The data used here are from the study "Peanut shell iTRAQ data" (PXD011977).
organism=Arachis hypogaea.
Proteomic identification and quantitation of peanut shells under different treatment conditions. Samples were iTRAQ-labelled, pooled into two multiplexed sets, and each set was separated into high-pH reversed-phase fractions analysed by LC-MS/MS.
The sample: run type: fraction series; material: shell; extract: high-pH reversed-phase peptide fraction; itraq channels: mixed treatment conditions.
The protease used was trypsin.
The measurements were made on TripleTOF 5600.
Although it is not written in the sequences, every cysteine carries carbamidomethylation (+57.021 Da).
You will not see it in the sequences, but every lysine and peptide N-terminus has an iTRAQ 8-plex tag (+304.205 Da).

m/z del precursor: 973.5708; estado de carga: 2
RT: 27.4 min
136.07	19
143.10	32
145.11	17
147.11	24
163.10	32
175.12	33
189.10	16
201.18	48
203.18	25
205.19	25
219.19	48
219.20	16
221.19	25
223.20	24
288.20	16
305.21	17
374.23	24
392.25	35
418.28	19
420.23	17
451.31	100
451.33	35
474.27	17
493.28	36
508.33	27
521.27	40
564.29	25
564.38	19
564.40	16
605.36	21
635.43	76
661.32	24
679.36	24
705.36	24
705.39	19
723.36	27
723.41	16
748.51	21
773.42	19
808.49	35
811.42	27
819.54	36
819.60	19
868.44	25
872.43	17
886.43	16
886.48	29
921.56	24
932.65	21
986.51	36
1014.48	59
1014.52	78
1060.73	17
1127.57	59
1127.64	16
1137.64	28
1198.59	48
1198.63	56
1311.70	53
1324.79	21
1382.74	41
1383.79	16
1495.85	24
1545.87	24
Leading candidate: SETTYQIALAIK
Estimated probability: 0.99
Modified residues: only the fixed ones; Monoisotopic mass: 1945.1346 Da; Precursor mass error: -3.9 ppm; Intensity explained: 42%; Measured neutral mass: 1945.127 Da
Peak assignments:
* 451.31 = y1
* 564.40 = y2
* 635.43 = y3
* 748.51 = y4
* 819.54 = y5
* 932.65 = y6
* 1324.79 = y9
* 392.25 = b1
* 521.27 = b2
* 886.43 = b5
* 1014.52 = b6
* 1127.57 = b7
* 1198.63 = b8
* 1311.70 = b9
* 1382.74 = b10
* 1495.85 = b11
* 705.36 = b4-H2O
* 868.44 = b5-H2O
* 493.28 = a2
* 136.07 = imm Y